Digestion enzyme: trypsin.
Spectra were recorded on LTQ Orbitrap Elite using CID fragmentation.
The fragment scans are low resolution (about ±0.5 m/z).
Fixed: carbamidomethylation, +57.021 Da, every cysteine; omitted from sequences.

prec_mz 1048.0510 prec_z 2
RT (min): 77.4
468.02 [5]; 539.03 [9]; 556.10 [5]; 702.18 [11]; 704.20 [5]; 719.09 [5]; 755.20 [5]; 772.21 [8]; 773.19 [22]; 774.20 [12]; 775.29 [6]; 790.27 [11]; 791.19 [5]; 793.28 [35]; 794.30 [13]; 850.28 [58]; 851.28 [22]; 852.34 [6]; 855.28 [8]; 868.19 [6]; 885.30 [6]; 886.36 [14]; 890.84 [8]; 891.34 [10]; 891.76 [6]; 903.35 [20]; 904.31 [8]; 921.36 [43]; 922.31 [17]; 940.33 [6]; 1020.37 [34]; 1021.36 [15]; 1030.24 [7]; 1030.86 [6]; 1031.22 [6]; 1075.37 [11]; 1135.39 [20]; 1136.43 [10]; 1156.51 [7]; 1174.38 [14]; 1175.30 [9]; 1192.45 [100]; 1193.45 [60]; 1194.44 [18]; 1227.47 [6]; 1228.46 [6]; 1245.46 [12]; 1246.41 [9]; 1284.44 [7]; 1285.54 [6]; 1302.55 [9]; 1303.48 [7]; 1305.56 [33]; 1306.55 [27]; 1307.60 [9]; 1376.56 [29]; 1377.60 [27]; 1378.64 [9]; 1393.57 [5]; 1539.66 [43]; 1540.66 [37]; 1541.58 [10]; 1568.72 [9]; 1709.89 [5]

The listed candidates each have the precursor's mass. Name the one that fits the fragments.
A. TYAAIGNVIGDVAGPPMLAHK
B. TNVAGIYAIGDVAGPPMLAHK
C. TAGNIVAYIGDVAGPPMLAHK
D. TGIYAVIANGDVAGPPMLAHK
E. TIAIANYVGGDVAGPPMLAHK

Candidate B.

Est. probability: 0.99
Matched peaks: {"468.02": "y4", "539.03": "b6-NH3", "556.10": "b6", "702.18": "b7-NH3", "719.09": "b7", "772.21": "b8-H2O", "773.19": "b8-NH3", "774.20": "b8-NH3 M+1", "790.27": "b8", "791.19": "b8 M+1", "793.28": "y7", "794.30": "y7 M+1", "850.28": "y8", "851.28": "y8 M+1", "855.28": "y17²⁺", "885.30": "b9-H2O", "886.36": "b9-NH3", "891.34": "y18²⁺", "903.35": "b9", "921.36": "y9", "922.31": "y9 M+1", "940.33": "y19²⁺", "1020.37": "y10", "1021.36": "y10 M+1", "1075.37": "b11", "1135.39": "y11", "1136.43": "y11 M+1", "1156.51": "b12-H2O", "1174.38": "b12", "1175.30": "b12 M+1", "1192.45": "y12", "1193.45": "y12 M+1", "1227.47": "b13-H2O", "1228.46": "b13-NH3", "1245.46": "b13", "1246.41": "b13 M+1", "1284.44": "b14-H2O", "1302.55": "b14", "1303.48": "b14 M+1", "1305.56": "y13", "1306.55": "y13 M+1", "1376.56": "y14", "1377.60": "y14 M+1", "1539.66": "y15", "1540.66": "y15 M+1", "1709.89": "y17"}